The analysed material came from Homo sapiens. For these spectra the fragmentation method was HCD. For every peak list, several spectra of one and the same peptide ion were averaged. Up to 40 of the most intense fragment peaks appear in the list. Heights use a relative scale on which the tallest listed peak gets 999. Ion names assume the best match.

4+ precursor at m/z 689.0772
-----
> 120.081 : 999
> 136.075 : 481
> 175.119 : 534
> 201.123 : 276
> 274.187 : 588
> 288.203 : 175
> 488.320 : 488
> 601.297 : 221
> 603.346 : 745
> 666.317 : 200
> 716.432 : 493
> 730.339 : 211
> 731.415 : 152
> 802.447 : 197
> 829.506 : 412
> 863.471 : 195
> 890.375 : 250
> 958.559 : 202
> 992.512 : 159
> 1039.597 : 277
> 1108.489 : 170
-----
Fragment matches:
* 175.119 = y1
* 288.203 = y2
* 488.320 = y4
* 603.346 = y5
* 716.432 = y6
* 829.506 = y7
* 958.559 = y8
* 601.297 = b5
* 730.339 = b6
* 890.375 = b7
* 1108.489 = b9
* 201.123 = internal SL
* 120.081 = imm. F
Putative peptide: SRELDEC(+57.02)FAQANDQMEILDSLIR [secure, 99%]
Calculated mass: 2752.2796 Da | Explained intensity: 70% | Backbone bonds with an ion: 11 of 22